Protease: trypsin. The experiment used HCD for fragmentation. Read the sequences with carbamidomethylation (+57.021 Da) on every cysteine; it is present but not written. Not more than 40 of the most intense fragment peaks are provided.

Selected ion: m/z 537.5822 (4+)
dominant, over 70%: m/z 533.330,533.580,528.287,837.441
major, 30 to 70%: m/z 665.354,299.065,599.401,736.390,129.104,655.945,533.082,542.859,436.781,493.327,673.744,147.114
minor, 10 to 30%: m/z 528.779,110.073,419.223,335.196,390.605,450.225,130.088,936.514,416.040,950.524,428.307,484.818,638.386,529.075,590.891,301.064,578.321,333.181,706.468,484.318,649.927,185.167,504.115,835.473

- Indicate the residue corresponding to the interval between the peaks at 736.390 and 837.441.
  The gap equals 101.051 and corresponds to threonine (T), which has a residue mass of 101.048.

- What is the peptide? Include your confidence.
  KPRKFSKLVLLTASKDSTK (0.99)

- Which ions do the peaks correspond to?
  y1-H2O 129.104 | y1-NH3 130.088 | y1 147.114 | y6++ 333.181 | y3 335.196 | y8++ 419.223 | b7++ 436.781 | y4 450.225 | b8-H2O++ 484.318 | b8++ 493.327 | precursor-H2O++++ 533.082 | precursor-NH3++++ 533.330 | precursor-NH3++++ M+1 533.580 | b9++ 542.859 | y5 578.321 | b10-NH3++ 590.891 | b10++ 599.401 | y12++ 638.386 | b11++ 655.945 | y6 665.354 | y18+++ 673.744 | b12++ 706.468 | y7 736.390 | y8 837.441 | y9 950.524

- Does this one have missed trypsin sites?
  Yes, 4: after R3, K4, K7 and K15.